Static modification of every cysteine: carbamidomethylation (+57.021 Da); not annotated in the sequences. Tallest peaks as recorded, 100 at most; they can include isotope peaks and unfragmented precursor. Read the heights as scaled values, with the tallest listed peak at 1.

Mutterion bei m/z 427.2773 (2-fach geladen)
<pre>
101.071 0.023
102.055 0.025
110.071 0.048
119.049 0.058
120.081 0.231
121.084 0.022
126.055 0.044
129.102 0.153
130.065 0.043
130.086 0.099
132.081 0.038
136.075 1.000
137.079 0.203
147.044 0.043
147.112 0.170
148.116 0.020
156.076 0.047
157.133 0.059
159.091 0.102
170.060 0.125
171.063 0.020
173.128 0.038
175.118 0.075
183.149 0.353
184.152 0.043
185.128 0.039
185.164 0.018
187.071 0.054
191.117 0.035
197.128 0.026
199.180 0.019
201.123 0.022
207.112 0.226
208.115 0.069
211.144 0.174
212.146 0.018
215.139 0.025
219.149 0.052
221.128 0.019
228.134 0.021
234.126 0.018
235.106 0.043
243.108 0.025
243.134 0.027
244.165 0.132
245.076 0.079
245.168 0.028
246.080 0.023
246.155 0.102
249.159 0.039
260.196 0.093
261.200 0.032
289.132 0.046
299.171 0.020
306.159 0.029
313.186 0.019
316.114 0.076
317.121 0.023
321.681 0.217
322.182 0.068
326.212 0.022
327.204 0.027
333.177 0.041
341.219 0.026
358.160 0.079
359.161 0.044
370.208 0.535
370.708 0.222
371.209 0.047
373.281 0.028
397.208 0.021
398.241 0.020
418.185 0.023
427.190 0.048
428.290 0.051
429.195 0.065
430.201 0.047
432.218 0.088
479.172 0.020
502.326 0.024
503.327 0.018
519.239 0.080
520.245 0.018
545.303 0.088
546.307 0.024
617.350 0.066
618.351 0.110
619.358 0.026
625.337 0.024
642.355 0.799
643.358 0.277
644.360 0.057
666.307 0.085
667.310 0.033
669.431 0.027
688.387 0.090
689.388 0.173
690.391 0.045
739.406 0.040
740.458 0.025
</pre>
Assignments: y1 = 147.112, y1-18 = 129.102, y2 = 244.165, y1-17 = 130.086, a2 = 157.133, b2 = 185.128, y2 isotope = 245.168, y6 = 669.431, y7 = 740.458, Imm-Q = 101.071, y1 isotope = 148.116, b3 = 313.186
Top hit: IAQVVVPK (confidence 90%)
Modifications: none | Chemical formula: C40H72N10O10 | Calculated monoisotopic mass: 852.5433 Da | Share of listed intensity explained: 9% | Stretches of unproven order: none

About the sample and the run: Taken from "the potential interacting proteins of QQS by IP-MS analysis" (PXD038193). Taxon: Arabidopsis thaliana. The enzyme used for digestion was trypsin. Setup: LTQ, HCD.